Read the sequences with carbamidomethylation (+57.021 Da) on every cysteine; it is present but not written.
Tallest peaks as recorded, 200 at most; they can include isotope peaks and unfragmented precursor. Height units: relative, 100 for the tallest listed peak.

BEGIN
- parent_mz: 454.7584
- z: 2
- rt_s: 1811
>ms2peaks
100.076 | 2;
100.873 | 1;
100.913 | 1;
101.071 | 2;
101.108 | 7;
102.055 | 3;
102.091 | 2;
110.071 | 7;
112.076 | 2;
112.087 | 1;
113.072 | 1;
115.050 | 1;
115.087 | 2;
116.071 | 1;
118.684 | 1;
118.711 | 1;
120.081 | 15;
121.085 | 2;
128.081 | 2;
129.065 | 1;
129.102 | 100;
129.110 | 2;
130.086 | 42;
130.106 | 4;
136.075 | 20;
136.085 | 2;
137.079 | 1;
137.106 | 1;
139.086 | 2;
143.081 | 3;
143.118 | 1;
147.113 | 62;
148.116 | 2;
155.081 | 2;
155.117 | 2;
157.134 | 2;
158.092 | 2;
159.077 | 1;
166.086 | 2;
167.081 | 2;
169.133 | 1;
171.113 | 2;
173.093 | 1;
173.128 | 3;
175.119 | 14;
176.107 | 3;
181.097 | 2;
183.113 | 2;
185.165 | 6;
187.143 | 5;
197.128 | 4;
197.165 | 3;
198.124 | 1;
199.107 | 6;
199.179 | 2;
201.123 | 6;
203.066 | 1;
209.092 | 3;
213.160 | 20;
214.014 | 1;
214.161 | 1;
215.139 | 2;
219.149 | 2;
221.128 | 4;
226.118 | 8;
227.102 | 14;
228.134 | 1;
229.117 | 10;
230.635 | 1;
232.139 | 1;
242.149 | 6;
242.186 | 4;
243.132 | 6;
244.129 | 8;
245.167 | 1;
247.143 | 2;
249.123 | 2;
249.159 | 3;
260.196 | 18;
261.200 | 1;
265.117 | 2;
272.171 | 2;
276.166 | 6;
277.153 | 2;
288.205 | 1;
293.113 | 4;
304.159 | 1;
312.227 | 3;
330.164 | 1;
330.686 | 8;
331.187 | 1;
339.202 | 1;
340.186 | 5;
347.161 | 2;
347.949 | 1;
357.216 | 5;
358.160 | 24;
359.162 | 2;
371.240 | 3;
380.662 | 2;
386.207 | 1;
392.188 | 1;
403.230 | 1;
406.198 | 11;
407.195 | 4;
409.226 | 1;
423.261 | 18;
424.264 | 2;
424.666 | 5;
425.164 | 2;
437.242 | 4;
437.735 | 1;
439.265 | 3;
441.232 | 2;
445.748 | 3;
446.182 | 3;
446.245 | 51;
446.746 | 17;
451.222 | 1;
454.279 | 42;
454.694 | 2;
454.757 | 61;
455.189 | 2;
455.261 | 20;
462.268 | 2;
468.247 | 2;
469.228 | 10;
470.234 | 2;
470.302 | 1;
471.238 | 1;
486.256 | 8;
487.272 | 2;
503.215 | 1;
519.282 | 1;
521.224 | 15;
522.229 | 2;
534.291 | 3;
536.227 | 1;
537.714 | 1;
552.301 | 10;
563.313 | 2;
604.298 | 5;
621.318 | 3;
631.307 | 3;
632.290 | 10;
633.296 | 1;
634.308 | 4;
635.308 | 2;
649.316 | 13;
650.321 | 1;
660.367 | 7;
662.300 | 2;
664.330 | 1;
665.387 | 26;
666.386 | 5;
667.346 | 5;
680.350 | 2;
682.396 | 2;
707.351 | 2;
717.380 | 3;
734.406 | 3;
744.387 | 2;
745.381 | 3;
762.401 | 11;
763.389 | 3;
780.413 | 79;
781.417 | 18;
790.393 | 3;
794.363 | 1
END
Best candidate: KDLEYLK
Conf.: 99%
Molecular formula: C42H69N9O13 | Error: +0.8 ppm | Explained intensity: 70% | Backbone bonds with an ion: 6 of 6 | Protein match: methylenetetrahydrofolate reductase (NADH) (AXG93_544s1010, A0A176VGK9) | Location: 174-180 | Protein's organism: Marchantia polymorpha | Precursor neutral mass: 907.502 Da | Order not fixed by the main ion series: none
Annotated peaks: 101.11 -> a1; 102.06 -> immonium E; 129.10 -> y1-H2O; 130.09 -> y1-NH3; 130.11 -> y1-H2O isotope; 136.08 -> immonium Y; 137.08 -> immonium Y isotope; 147.11 -> y1; 148.12 -> y1 isotope; 201.12 -> int DL-CO; 215.14 -> int LE-CO; 226.12 -> b2-H2O; 227.10 -> b2-NH3; 229.12 -> int DL; 242.19 -> y2-H2O; 243.13 -> int LE; 244.13 -> b2; 249.16 -> int YL-CO; 260.20 -> y2; 261.20 -> y2 isotope; 265.12 -> int EY-CO; 277.15 -> int YL; 293.11 -> int EY; 339.20 -> b3-H2O; 340.19 -> b3-NH3; 357.22 -> b3; 358.16 -> int DLE; 359.16 -> int DLE isotope; 406.20 -> int LEY; 423.26 -> y3; 424.26 -> y3 isotope; 445.75 -> precursor-H2O++; 446.25 -> precursor-NH3++; 446.75 -> precursor-NH3++ isotope; 454.76 -> precursor++; 455.26 -> precursor++ isotope; 468.25 -> b4-H2O; 469.23 -> b4-NH3; 470.23 -> b4-NH3 isotope; 471.24 -> b4-NH3 2nd isotope; 486.26 -> b4; 519.28 -> int LEYL; 521.22 -> int DLEY; 522.23 -> int DLEY isotope; 534.29 -> y4-H2O; 552.30 -> y4; 631.31 -> b5-H2O; 632.29 -> b5-NH3; 633.30 -> b5-NH3 isotope; 649.32 -> b5; 650.32 -> b5 isotope; 665.39 -> y5; 666.39 -> y5 isotope; 734.41 -> a6; 744.39 -> b6-H2O; 745.38 -> b6-NH3; 762.40 -> b6; 763.39 -> y6-NH3; 780.41 -> y6; 781.42 -> y6 isotope

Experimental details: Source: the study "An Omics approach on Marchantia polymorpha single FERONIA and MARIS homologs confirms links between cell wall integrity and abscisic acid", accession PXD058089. Sample species: Marchantia polymorpha. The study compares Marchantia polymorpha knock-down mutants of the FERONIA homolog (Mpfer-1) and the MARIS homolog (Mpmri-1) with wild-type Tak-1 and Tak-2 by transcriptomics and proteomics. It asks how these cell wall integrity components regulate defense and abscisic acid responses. Sample conditions: run type: fraction series; material: thallus with rhizoids; pooled conditions: Tak-1, Tak-2, Mpfer-1, Mpmri-1; extract: strong cation exchange fractionation; fraction: SCX fraction 8. Protease: trypsin. Measured on Q Exactive Plus (HCD).